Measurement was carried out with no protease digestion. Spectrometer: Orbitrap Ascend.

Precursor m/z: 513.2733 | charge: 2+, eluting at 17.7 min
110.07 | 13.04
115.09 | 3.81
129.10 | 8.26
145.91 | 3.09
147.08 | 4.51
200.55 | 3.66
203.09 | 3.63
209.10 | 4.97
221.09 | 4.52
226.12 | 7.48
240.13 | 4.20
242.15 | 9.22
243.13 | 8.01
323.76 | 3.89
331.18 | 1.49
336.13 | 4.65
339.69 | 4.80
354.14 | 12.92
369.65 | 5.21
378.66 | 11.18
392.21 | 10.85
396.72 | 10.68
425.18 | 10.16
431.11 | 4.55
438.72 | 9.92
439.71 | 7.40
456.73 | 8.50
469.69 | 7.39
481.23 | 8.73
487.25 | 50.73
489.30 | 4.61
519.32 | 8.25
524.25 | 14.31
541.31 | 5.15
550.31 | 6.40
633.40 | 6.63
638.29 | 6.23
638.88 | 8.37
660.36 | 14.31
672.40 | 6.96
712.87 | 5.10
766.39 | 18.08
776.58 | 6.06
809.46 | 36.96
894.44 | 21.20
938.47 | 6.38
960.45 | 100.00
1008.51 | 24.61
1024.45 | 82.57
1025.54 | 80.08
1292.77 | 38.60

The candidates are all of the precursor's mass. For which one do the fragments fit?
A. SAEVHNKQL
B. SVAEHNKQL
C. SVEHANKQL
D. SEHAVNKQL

Choice D (SEHAVNKQL).

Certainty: confident
Labelled peaks: 672.40: y6 | 809.46: y7 | 354.14: b3 | 425.18: b4 | 524.25: b5 | 638.29: b6 | 766.39: b7 | 894.44: b8 | 242.15: y2-H2O | 243.13: y2-NH3 | 396.72: y7-NH3²⁺ | 336.13: b3-H2O | 438.72: b8-H2O²⁺ | 1025.54: precursor | 110.07: H immonium